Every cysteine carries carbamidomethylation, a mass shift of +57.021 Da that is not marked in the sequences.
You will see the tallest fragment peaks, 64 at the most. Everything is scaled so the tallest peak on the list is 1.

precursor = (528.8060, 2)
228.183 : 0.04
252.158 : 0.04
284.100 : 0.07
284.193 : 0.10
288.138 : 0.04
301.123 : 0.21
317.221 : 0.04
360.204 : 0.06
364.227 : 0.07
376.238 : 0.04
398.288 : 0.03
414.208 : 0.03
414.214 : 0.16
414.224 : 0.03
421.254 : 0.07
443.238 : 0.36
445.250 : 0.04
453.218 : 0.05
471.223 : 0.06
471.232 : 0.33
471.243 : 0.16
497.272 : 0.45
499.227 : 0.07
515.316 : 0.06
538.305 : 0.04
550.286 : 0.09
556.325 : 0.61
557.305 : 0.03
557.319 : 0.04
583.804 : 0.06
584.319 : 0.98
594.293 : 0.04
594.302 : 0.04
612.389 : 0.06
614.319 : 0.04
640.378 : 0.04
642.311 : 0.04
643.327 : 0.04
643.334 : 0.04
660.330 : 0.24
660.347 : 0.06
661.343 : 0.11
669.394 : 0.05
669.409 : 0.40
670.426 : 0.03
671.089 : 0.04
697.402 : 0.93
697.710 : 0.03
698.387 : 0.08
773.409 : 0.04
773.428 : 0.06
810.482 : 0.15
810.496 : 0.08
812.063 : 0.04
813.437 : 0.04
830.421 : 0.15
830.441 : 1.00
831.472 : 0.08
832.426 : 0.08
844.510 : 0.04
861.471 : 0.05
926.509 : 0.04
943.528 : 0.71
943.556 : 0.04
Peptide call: ILGLYHLID (0.99)
Error: -3.9 ppm
Share of listed intensity explained: 48%
Peak annotations:
mz,ion
284.193,b3
414.214,internal LYH
471.232,internal GLYH
497.272,y4
660.330,y5
669.409,a6
697.402,b6
773.428,y6
810.482,b7
830.441,y7
943.528,y8

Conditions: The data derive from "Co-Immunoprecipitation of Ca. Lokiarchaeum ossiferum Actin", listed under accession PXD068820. Sample source (organism): Candidatus Lokiarchaeum ossiferum. The study asks which proteins interact with the archaeal actin homologue (Lokiactin) in the Asgard archaeon Candidatus Lokiarchaeum ossiferum, as part of work on actin-dependent protrusion dynamics and crawling motility. Formaldehyde-crosslinked enrichment cultures were lysed, and Lokiactin complexes were immunoprecipitated with an anti-Lokiactin antibody, with IgG beads as the negative control, in replicate pull-downs. The sample: material: formaldehyde-crosslinked cell lysate; treatment: anti-Lokiactin antibody pull-down; extract: immunoprecipitation, on-bead digest. The digest was prepared with trypsin. MS/MS acquired on timsTOF HT.